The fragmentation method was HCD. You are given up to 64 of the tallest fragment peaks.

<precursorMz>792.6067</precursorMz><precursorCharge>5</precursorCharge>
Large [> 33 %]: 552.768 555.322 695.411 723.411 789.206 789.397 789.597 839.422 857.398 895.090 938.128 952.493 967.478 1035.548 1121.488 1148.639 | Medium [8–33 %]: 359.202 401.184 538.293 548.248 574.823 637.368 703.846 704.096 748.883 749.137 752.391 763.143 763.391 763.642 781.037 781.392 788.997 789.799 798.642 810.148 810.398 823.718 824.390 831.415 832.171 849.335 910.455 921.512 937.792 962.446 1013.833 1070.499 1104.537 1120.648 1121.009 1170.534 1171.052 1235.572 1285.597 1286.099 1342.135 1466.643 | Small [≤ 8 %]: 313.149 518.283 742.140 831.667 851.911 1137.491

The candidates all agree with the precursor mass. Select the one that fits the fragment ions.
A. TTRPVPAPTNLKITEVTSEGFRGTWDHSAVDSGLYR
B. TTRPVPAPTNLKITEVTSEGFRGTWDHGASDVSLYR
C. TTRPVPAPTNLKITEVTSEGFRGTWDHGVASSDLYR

The answer is B, TTRPVPAPTNLKITEVTSEGFRGTWDHGASDVSLYR.

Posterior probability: 99%
Annotation: y4 at 538.293; y5 at 637.368; y6 at 752.391; y7 at 839.422; y8 at 910.455; y9 at 967.478; y10 at 1104.537; y10²⁺ at 552.768; y17²⁺ at 962.446; y19²⁺ at 1070.499; y20²⁺ at 1121.009; y21²⁺ at 1170.534; y22³⁺ at 823.718; y23²⁺ at 1285.597; y23³⁺ at 857.398; y24²⁺ at 1342.135; y24³⁺ at 895.090; y25³⁺ at 937.792; b3 at 359.202; b5 at 555.322; b7 at 723.411; b9 at 921.512; b10 at 1035.548; b10²⁺ at 518.283; b11 at 1148.639; b11²⁺ at 574.823; b13²⁺ at 695.411; b26³⁺ at 952.493; a11 at 1120.648; precursor-H2O⁵⁺ at 788.997; precursor-NH3⁵⁺ at 789.206; internal-PTN at 313.149; y25³⁺ M+1 at 938.128; y23²⁺ M+1 at 1286.099